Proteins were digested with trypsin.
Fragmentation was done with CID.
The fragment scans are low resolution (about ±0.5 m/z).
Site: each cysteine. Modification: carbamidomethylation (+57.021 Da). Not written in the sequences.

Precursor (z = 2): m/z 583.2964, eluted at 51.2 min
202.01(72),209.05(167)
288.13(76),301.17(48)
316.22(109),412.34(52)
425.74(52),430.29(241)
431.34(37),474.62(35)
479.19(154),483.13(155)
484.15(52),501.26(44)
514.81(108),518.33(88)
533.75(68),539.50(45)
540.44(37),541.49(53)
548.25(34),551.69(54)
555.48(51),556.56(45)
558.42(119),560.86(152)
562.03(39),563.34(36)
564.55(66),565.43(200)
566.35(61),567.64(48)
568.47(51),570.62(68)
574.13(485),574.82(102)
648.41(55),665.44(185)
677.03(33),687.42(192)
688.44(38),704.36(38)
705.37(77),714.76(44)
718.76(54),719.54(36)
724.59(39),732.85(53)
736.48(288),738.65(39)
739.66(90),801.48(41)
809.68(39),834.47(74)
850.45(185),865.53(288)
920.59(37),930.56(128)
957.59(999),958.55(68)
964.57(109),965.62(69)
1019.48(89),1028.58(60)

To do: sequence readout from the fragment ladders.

Precursor m/z = 583.2964, charge = 2+, neutral mass = 1164.578 Da.

Start at 19.018 (water plus a proton) and follow the y series from the C-terminus:
y ion 431.34: +412.32 = an unresolved gap
y ion 518.33: +86.99 = S
y ion 665.44: +147.11 = F
y ion 736.48: +71.04 = A
y ion 865.53: +129.05 = E
y ion 964.57: +99.04 = V
Subtract the last y ion from the whole peptide (MH+): 201.02 = possibly N + S

Start at 1.007 (a proton) and follow the b series from the N-terminus:
b ion 301.17: +300.16 = possibly H + Y, or N + W
b ion 430.29: +129.12 = E
b ion 501.26: +70.97 = A
b ion 920.59: +419.33 = an unresolved gap
b ion 1019.48: +98.89 = V
(MH+ - H2O) less the final b ion: 128.09 = K/Q

Given the precursor mass, the b ion at 920.59 and the y ion at 431.34 break bonds that are 185.34 apart: possibly A + N, or G + K/Q

Sequence with mass gaps: <gap 201.02>VEAFS<gap 185.34>V(K/Q).

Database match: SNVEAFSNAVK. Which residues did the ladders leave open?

The gap of 201.02 is SN, calculated 201.075.
The gap of 185.34 is NA, calculated 185.080.
The whole peptide comes to 1164.578 Da, against 1164.578 measured.

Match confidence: high, 99%
Peak annotations: 431.34 y4, 518.33 y5, 665.44 y6, 736.48 y7, 865.53 y8, 964.57 y9, 301.17 b3, 430.29 b4, 501.26 b5, 920.59 b9, 1019.48 b10, 412.34 b4-H2O, 574.13 p-H2O^2, 965.62 y9 M+1